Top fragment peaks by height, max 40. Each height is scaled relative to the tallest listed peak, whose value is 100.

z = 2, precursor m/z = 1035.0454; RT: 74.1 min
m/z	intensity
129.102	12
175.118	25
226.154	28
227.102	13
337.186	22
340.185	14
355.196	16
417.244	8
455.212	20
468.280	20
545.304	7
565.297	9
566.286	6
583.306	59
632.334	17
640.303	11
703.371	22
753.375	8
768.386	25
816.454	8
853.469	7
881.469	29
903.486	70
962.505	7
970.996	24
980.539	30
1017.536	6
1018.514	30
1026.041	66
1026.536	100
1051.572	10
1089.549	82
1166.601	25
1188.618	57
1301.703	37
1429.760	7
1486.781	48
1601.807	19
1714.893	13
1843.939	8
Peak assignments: 175.118 y1+; 417.244 y3+; 545.304 y4+; 632.334 y5+; 703.371 y6+; 816.454 y7+; 903.486 y8+; 1018.514 y9+; 1089.549 y10+; 1188.618 y11+; 1301.703 y12+; 1429.760 y13+; 1486.781 y14+; 1601.807 y15+; 1714.893 y16+; 1843.939 y17+; 970.996 y18++; 226.154 b2+; 355.196 b3+; 468.280 b4+; 583.306 b5+; 768.386 b7+; 881.469 b8+; 980.539 b9+; 1051.572 b10+; 1166.601 b11+; 337.186 b3-H2O+; 565.297 b5-H2O+; 566.286 b5-NH3+; 853.469 a8+; 1026.041 prec-H2O++; 1026.536 prec-NH3++; 227.102 internal PE; 340.185 internal PEL; 455.212 internal PELD
Candidates:
1. KPELDGQLVADSIASQLER (prob. 99%)
Mods: none | Elemental formula: C88H149N25O32 | Intensity explained: 96% | From protein: Small ribosomal subunit protein uS3 (rpsC, Q9KNZ0) | Measured neutral mass: 2068.076 Da

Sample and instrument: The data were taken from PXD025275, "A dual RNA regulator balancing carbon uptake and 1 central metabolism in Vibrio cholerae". The sample was obtained from Vibrio cholerae O1 biovar El Tor str. N16961. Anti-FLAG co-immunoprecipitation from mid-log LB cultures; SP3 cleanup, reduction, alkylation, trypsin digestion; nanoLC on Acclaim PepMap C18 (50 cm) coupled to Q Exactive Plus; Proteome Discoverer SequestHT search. Conditions of this sample: material: cell lysate immunoprecipitate; genotype: wild type with SPA-tagged vcdP over-expression plasmid; treatment: anti-FLAG pull-down; medium: LB; time: mid-log phase. Protease: trypsin. Precursors were fragmented using HCD; instrument: Q Exactive Plus.